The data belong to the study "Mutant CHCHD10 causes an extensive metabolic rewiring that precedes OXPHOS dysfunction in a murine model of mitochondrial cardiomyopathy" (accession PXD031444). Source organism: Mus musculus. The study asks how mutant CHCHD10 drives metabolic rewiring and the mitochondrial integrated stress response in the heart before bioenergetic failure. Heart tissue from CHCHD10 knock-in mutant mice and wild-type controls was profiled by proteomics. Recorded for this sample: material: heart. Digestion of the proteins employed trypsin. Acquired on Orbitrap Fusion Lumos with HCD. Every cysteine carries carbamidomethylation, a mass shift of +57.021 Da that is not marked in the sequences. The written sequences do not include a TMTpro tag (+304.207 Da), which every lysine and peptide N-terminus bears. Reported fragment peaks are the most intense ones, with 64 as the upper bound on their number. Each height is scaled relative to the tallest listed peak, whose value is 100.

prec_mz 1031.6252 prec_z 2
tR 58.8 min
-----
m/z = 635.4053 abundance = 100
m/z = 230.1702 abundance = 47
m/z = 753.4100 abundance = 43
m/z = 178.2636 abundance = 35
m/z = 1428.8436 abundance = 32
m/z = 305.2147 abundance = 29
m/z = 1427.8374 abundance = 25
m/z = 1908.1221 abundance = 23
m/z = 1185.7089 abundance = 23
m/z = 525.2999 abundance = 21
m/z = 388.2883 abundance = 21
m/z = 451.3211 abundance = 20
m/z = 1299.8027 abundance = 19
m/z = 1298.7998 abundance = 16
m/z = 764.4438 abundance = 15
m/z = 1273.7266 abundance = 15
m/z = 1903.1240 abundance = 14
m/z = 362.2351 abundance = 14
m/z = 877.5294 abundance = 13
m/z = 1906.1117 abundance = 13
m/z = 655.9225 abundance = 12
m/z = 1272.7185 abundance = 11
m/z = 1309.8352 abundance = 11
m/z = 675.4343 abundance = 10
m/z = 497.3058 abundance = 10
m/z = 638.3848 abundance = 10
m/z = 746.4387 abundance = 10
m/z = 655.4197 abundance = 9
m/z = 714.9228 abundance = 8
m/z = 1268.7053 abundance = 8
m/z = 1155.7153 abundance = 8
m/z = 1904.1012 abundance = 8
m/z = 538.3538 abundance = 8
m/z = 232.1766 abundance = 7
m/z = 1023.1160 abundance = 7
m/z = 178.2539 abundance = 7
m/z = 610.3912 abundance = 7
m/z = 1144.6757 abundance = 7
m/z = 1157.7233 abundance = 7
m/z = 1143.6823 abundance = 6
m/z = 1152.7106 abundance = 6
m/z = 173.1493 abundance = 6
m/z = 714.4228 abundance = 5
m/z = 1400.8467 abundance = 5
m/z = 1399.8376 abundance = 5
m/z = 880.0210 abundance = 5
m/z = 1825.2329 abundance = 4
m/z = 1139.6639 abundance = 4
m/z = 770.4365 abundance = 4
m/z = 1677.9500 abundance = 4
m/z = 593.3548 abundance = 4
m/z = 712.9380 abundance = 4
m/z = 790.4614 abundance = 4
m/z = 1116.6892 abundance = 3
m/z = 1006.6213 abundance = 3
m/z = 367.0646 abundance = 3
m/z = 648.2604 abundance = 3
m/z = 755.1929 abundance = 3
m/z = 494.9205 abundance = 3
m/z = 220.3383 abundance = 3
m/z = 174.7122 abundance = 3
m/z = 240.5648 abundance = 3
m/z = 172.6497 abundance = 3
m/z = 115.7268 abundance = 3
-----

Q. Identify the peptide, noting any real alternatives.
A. GYLDKLEPSK (prob. 99%)

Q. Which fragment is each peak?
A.
mz,ion
305.2147,intact tag
362.2351,b1
451.3211,y1
497.3058,a2
525.2999,b2
538.3538,y2
593.3548,b5++
610.3912,a3
635.4053,y3
638.3848,b3
655.4197,y6++
655.9225,y6++ iso1
675.4343,KLE internal
712.9380,y7++
714.4228,b7++
714.9228,b7++ iso1
746.4387,y4-H2O
753.4100,b4
764.4438,y4
790.4614,DKLE internal
877.5294,y5
1023.1160,p-NH3++
1157.7233,a5
1185.7089,b5
1298.7998,b6
1299.8027,b6 iso1
1309.8352,y6
1399.8376,a7
1400.8467,a7 iso1
1427.8374,b7
1428.8436,b7 iso1

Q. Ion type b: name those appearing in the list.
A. b1, b2, b3, b4, b5, b6 and b7.